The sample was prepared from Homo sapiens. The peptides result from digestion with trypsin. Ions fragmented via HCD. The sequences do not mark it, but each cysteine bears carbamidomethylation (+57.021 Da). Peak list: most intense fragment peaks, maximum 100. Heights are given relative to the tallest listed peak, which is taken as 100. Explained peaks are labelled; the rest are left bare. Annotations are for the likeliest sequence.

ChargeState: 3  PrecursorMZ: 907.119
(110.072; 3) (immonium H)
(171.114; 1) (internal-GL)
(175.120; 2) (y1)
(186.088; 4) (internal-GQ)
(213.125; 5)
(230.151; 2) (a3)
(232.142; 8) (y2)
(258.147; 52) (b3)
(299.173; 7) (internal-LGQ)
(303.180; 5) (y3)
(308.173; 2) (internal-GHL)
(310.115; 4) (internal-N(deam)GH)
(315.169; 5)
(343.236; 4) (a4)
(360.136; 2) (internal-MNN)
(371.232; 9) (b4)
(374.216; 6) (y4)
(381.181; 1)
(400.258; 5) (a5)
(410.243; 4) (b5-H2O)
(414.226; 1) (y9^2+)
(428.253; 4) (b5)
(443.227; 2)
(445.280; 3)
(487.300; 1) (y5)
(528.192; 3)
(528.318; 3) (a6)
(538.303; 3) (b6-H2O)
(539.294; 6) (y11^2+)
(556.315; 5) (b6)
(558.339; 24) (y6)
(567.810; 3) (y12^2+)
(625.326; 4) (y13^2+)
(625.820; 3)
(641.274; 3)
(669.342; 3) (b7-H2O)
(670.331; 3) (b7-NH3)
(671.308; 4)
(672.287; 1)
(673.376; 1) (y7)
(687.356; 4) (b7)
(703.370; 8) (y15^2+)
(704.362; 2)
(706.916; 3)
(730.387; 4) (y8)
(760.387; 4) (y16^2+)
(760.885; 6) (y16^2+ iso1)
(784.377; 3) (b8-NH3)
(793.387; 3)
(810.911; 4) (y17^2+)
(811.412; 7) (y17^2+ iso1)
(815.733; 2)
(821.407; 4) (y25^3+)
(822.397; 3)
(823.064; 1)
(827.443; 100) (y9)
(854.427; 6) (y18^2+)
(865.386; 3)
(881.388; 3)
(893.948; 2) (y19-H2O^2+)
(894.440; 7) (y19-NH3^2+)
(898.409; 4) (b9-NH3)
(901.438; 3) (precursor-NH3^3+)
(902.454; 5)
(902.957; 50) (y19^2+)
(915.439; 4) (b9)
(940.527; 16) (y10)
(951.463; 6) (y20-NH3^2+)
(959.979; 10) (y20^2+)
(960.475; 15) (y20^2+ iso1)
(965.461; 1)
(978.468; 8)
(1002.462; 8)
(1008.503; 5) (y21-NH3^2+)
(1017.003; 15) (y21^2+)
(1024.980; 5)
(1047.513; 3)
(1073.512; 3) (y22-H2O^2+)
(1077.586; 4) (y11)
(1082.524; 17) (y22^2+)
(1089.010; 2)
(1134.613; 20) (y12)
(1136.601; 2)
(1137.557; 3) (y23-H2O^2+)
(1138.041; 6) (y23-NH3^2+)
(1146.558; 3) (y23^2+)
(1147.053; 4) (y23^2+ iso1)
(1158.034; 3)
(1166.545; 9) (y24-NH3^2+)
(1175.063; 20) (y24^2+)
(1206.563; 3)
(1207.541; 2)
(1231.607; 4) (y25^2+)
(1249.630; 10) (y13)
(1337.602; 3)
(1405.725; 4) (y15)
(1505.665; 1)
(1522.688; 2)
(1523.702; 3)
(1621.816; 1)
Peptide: SGLLGQMNNPSTNGVN(deam)GHLPGDALAAGR (very strong, 99%)
PTMs: deamidation on N16
Share of listed intensity explained: 85%
Protein match: Mediator of RNA polymerase II transcription subunit 4 (MED4, Q9NPJ6)
Organism: Homo sapiens
Measured neutral mass: 2718.335 Da
Order not fixed by the main ion series: S1-L3, G14-V15